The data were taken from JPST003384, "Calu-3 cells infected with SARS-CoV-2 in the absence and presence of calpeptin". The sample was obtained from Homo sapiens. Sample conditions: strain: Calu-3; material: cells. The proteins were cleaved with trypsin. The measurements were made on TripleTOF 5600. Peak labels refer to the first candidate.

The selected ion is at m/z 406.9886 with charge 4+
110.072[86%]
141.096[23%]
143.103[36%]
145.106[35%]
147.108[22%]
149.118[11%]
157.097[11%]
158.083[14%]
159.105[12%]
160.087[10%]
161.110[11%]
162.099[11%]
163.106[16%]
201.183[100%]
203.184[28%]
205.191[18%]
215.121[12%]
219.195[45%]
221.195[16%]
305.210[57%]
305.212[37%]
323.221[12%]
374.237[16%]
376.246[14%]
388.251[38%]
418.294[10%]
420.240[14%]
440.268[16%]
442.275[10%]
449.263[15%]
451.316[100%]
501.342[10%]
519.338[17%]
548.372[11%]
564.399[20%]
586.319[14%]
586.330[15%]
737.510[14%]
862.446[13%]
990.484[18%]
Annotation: 451.316 is y1 +K[iTRAQ8plex], 564.399 is y2 +I, 449.263 is b2 +[iTRAQ8plex]-SG, 586.330 is b3 +H, 862.446 is b5 +FE, 990.484 is b6 +Q, 110.072 is immonium H, 305.210 is whole tag
Assignment: [iTRAQ8plex]-SGHFEQAIK[iTRAQ8plex] [very strong]
Modified residues: an iTRAQ 8-plex tag on the N-terminus and an iTRAQ 8-plex tag on K9; Monoisotopic mass: 1623.9194 Da; Precursor mass error: +3.6 ppm; Share of listed intensity explained: 33%; Bonds covered: 6 of 8; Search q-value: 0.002; Measured neutral mass: 1623.925 Da; Order taken from the database: S1-G2, F4-E5